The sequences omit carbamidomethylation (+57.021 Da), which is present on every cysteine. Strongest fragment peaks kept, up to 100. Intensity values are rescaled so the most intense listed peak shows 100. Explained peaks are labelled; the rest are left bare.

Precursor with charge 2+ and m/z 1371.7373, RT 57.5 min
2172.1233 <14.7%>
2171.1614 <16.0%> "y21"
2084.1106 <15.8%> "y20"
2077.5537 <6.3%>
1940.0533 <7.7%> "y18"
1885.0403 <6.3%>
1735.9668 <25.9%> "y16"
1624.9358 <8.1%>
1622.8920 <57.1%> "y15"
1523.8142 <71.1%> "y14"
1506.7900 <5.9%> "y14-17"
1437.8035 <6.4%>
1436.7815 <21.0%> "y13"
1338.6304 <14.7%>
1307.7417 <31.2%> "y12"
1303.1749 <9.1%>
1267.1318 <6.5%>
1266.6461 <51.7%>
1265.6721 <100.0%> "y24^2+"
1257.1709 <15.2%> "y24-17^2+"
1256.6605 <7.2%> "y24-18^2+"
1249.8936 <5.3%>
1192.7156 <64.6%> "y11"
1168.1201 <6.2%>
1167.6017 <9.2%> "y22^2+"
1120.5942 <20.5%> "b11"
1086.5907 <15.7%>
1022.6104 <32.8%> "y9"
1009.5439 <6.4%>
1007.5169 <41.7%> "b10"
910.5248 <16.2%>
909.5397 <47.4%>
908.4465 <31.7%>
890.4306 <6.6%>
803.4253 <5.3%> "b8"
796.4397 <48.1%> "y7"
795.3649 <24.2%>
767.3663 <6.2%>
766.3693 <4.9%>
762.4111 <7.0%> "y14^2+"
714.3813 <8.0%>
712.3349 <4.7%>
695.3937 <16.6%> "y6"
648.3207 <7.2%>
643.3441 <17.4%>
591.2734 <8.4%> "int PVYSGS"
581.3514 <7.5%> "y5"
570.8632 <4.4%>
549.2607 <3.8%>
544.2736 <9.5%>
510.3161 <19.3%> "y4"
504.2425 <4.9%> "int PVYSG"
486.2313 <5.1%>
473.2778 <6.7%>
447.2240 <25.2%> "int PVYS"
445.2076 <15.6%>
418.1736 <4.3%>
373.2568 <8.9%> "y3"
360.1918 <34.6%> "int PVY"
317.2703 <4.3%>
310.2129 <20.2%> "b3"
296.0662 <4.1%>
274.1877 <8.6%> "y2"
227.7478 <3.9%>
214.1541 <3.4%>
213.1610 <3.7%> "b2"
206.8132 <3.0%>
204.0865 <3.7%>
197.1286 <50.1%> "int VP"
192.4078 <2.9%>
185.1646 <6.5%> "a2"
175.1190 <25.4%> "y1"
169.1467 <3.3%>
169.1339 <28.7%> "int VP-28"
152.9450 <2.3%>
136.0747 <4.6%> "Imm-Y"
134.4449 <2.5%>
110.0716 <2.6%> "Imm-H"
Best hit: LVPVYSGSGFIVSEDGLIITNAHVVR
Chance of being right: 90%
Modified residues: none
Formula: C125H200N32O37
Calculated monoisotopic mass: 2741.4752 Da
Precursor mass error: -5.5 ppm
Matched intensity: 68%
Backbone bonds with an ion: 20 of 25
Protein match: Serine protease HTRA4 (HTRA4, P83105)
Protein's organism: Homo sapiens
Order taken from the database: L1-V2, G7-S8, G9-F10, G16-L17

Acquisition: The sample was obtained from Homo sapiens. Digestion protease: trypsin. Spectra were acquired by HCD fragmentation.